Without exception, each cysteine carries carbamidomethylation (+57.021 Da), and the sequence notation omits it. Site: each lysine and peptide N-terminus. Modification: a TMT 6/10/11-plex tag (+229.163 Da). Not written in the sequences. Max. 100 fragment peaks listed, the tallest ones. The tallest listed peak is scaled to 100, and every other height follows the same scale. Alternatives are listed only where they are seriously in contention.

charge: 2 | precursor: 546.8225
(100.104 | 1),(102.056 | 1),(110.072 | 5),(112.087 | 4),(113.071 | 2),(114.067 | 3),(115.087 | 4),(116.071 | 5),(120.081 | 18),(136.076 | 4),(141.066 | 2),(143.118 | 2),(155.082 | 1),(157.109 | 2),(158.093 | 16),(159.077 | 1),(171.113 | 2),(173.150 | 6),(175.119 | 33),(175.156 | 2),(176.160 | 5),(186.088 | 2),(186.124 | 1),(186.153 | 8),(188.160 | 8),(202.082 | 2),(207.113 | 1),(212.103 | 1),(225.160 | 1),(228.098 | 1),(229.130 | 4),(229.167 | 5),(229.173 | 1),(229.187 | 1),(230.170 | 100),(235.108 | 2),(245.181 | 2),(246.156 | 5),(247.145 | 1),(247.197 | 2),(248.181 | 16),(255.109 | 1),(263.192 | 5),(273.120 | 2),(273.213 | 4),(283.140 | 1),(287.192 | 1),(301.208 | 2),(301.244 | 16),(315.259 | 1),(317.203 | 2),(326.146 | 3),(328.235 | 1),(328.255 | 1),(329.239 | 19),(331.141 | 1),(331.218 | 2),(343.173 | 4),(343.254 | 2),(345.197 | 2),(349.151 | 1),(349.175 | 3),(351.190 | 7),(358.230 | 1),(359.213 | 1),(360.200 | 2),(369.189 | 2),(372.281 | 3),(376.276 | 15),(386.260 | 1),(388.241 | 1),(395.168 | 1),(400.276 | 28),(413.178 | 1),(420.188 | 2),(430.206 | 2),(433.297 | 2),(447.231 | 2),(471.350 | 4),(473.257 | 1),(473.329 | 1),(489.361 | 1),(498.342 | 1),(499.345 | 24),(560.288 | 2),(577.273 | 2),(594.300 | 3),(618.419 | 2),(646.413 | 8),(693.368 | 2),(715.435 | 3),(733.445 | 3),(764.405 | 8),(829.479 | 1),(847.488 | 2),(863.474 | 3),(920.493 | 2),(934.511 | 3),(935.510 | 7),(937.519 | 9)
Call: VAVFSNAR
Confidence in the match: 99%
Molecular formula: C46[13C]4H82N13[15N]O13; Theoretical neutral mass: 1091.6290 Da; Error: +1.3 ppm; Precursor neutral mass: 1091.630 Da
Marked peaks: immonium R-NH3 (112.09) | immonium F (120.08) | AV-CO internal (143.12) | y1-H2O (157.11) | y1-NH3 (158.09) | AV internal (171.11) | y1 (175.12) | NA internal (186.09) | SN internal (202.08) | FS-CO internal (207.11) | y2-NH3 (229.13) | whole tag (230.17) | FS internal (235.11) | y2 (246.16) | VF internal (247.15) | SNA-H2O internal (255.11) | SNA internal (273.12) | a1 (301.24) | b1 (329.24) | FSN-H2O internal (331.14) | y3-NH3 (343.17) | FSN internal (349.15) | y3 (360.20) | a2 (372.28) | b2 (400.28) | FSNA internal (420.19) | y4-NH3 (430.21) | y4 (447.23) | a3 (471.35) | b3 (499.35) | y5-NH3 (577.27) | y5 (594.30) | a4 (618.42) | b4 (646.41) | y6 (693.37) | b5-H2O (715.44) | b5 (733.45) | y7 (764.41) | b6-H2O (829.48) | b6 (847.49)

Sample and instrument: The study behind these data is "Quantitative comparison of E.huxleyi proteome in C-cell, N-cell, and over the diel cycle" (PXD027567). Sample organism: Emiliania huxleyi. Digestion protease: trypsin. Fragmentation: HCD; instrument: Q Exactive HF.